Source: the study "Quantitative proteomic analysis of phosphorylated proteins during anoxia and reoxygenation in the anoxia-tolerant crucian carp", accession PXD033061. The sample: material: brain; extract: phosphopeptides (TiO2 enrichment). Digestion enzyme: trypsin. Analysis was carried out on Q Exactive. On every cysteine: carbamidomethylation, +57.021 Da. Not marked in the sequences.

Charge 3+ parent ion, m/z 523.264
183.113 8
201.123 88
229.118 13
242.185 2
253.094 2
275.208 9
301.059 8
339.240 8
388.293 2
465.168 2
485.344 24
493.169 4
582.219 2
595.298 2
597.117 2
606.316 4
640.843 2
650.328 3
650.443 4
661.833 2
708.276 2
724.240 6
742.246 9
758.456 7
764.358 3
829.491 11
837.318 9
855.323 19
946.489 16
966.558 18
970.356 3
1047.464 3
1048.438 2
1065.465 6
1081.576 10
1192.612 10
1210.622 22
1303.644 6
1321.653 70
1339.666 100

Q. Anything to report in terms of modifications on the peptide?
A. No modifications to list.

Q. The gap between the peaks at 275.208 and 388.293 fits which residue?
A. The interval measures 113.085 and matches leucine or isoleucine (L/I), residue mass 113.084.

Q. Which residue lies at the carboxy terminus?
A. K, lysine.

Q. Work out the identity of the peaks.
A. 201.123 a(2), 229.118 b(2), 242.185 int. LK, 253.094 int. DH, 275.208 y(2), 339.240 int. PLK, 388.293 y(3), 485.344 y(4), 661.833 y(11)-NH3^2+, 758.456 y(6), 829.491 y(7), 966.558 y(8), 970.356 b(8), 1081.576 y(9), 1192.612 y(10)-H2O, 1210.622 y(10), 1321.653 y(11)-H2O, 1339.666 y(11)

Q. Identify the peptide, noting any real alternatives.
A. DLEEDHACIPLKK
How sure: confident, 99%
Alternatives: none